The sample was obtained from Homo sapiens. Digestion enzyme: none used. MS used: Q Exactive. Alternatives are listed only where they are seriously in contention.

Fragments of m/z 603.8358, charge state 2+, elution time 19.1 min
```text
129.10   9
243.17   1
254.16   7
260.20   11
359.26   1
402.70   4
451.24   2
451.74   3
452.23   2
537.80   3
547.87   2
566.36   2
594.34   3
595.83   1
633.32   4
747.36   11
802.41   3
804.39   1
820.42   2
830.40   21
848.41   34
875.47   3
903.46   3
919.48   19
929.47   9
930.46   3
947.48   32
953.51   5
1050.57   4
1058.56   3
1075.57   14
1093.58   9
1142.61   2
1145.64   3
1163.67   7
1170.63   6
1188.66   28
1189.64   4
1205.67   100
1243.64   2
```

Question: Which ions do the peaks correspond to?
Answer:
- 260.20: y2
- 359.26: y3
- 953.51: y8
- 1050.57: y9
- 254.16: b2
- 633.32: b5
- 747.36: b6
- 848.41: b7
- 947.48: b8
- 1075.57: b9
- 243.17: y2-NH3
- 830.40: b7-H2O
- 929.47: b8-H2O
- 930.46: b8-NH3
- 820.42: a7
- 919.48: a8

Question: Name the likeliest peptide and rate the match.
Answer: RPNQHNTVKL [secure, 99%]

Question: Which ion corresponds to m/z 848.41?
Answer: m/z: 848.41 | Ion: b7 | Description: the first 7 residues (RPNQHNT), charge 1+

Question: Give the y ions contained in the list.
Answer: y2, y3, y8 and y9.

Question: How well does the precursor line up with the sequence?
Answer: The m/z calculates to 603.8387, so the error is -4.8 ppm.

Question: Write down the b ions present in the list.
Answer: b2, b5, b6, b7, b8 and b9.